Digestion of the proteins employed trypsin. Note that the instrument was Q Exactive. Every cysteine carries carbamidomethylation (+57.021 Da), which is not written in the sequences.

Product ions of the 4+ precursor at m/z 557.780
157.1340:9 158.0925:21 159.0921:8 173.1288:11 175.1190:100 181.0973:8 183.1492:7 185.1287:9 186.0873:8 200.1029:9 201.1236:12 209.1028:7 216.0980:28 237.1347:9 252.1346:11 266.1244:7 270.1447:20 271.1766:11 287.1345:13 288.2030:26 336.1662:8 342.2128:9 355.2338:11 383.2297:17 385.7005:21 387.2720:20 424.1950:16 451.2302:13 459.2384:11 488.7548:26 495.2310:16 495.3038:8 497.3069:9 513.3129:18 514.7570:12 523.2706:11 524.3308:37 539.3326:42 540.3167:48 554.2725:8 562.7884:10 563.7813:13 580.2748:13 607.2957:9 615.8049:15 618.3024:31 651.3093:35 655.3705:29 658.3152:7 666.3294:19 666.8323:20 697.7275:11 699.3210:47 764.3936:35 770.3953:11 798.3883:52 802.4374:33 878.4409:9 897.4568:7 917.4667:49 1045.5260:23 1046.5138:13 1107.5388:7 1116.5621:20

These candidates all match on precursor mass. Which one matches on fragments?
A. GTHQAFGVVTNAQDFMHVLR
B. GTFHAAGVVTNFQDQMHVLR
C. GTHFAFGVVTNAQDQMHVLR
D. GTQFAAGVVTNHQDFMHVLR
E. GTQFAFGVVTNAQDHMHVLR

A, i.e. GTHQAFGVVTNAQDFMHVLR.

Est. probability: 99%
What each peak is:
175.12  y_1
288.20  y_2
387.27  y_3
524.33  y_4
655.37  y_5
802.44  y_6
917.47  y_7
459.24  y_7^2
1045.53  y_8
523.27  y_8^2
1116.56  y_9
615.80  y_10^2
666.33  y_11^2
424.20  b_4
495.23  b_5
699.32  b_7
798.39  b_8
897.46  b_9
158.09  y_1-NH3
271.18  y_2-NH3
514.76  y_8-NH3^2
607.30  y_10-NH3^2
770.40  a_8
173.13  int VT-CO
186.09  int NA
200.10  int QA
201.12  int VT
216.10  int TN
237.13  int HV
266.12  int HQ
287.13  int TNA
666.83  y_11^2+i